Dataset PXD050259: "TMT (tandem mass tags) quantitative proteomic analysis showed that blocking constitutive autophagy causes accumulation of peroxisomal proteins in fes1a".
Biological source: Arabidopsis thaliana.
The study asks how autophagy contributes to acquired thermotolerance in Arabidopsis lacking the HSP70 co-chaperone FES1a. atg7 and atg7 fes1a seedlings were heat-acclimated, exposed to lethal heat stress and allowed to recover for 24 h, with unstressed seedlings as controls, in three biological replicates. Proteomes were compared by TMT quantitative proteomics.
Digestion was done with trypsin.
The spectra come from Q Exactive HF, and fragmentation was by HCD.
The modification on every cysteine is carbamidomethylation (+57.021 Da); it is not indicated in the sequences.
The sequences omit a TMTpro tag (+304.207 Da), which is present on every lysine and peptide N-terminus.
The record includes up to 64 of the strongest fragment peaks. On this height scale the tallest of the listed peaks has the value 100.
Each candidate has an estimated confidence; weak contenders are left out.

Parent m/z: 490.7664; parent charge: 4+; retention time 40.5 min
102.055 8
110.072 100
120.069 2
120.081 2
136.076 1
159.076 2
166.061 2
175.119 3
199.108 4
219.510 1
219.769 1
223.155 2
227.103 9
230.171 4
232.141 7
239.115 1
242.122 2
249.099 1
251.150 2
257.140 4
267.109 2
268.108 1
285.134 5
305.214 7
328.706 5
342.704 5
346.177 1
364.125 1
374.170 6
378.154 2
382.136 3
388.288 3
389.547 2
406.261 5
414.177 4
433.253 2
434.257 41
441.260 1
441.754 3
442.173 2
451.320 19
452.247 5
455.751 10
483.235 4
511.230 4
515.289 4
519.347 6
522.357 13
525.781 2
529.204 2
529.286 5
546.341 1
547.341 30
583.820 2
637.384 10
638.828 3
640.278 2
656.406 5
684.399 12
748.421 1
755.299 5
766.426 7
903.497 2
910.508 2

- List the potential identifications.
  ELHPEFHEDAK
Probability correct: 0.99

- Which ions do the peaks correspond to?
  451.320,y1
522.357,y2
637.384,y3
766.426,y4
452.247,y5²⁺
525.781,y6²⁺
638.828,y8²⁺
434.257,b1
547.341,b2
684.399,b3
342.704,b3²⁺
455.751,b5²⁺
529.286,b6²⁺
748.421,y4-H2O
406.261,a1
519.347,a2
656.406,a3
199.108,internal-PE-CO
223.155,internal-LH-CO
227.103,internal-PE
239.115,internal-HE-CO
249.099,internal-HE-H2O
251.150,internal-LH
257.140,internal-FH-CO
267.109,internal-HE
285.134,internal-FH
364.125,internal-HED-H2O
374.170,internal-PEF
382.136,internal-HED
414.177,internal-EFH
511.230,internal-HPEF
529.204,internal-FHED
755.299,internal-PEFHED
102.055,E immonium
110.072,H immonium
120.081,F immonium
305.214,tag ion

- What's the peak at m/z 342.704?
  Ion: b3²⁺. m/z: 342.704. Corresponds to the first 3 residues (ELH), charge 2+.

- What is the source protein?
  Large ribosomal subunit protein bL31c (RPL31, Q9FWS4), residues 52 to 62.